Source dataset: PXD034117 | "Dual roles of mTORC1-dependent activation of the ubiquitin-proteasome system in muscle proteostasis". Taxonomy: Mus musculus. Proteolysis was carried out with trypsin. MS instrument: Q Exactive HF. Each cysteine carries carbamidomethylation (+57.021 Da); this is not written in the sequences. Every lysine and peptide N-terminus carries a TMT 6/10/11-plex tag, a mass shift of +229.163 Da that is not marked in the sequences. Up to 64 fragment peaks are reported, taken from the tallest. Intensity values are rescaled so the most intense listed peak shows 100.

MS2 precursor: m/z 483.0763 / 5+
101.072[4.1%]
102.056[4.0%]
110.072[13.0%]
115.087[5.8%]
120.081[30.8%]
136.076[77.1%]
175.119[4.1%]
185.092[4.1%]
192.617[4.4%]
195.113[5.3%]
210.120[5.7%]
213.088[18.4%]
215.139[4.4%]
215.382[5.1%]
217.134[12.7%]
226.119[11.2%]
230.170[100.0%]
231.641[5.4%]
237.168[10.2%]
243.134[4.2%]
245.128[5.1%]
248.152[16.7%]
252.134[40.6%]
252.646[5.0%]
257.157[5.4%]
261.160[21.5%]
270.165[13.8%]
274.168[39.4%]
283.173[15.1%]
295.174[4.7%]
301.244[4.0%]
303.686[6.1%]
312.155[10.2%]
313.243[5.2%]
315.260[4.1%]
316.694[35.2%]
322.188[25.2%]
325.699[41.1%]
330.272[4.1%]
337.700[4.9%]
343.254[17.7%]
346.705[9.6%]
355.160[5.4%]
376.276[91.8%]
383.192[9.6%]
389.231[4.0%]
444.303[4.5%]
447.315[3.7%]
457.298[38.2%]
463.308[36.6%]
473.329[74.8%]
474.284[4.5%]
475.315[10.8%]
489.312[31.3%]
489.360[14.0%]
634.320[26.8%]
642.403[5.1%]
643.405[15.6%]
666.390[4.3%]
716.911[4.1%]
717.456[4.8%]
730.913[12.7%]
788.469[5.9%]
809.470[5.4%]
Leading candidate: LNYKPQEEYPDLSK
Match confidence: 99%
Modifications: only the fixed ones; Theoretical neutral mass: 2410.3353 Da; Precursor error: +4.1 ppm; Bonds covered: 8 of 13; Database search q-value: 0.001; Protein's organism: Mus musculus; Neutral mass: 2410.345 Da; Order not shown by the fragments: Y3-K4, P5-E7, P10-L12
Peak assignments: 230.170 whole tag, 376.276 y1+, 136.076 Y immonium, 457.298 b2+, 463.308 y2+, 489.312 b4++, 343.254 b1+, 730.913 b8++, 788.469 y5+, 355.160 internal PQE, 337.700 y4-NH3++, 666.390 b7++, 101.072 Q immonium, 315.260 a1+, 102.056 E immonium